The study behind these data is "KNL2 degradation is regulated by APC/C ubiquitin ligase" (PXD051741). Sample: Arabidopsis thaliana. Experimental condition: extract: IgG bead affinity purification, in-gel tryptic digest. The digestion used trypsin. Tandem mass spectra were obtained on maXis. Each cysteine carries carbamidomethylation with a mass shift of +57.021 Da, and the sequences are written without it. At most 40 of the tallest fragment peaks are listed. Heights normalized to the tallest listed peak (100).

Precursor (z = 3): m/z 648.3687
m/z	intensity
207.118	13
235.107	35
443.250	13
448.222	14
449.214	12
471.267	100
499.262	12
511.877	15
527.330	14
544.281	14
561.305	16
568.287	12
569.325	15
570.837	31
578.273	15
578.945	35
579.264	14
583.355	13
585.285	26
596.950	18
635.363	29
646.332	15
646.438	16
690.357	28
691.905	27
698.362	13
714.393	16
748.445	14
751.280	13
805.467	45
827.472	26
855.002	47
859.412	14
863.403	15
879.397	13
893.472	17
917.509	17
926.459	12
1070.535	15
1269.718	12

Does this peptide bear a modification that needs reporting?
No, none.

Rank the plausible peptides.
SFVNLIESLLIKDPAQR
Assignment confidence: near certain, 99%

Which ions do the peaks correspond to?
y4 = 471.267, y6 = 714.393, y7 = 827.472, y9++ = 527.330, y10++ = 570.837, y11 = 1269.718, y11++ = 635.363, y12++ = 691.905, y13++ = 748.445, y14++ = 805.467, y15++ = 855.002, b2 = 235.107, b4 = 448.222, b5 = 561.305, y5-H2O = 568.287, b5-NH3 = 544.281, internal LIES = 443.250

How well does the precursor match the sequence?
Expected m/z 648.3702; deviation -2.3 ppm.

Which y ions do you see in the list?
y4, y6, y7, y9, y10, y11, y12, y13, y14 and y15.

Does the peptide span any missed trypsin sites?
Yes: after K12 (1 in all).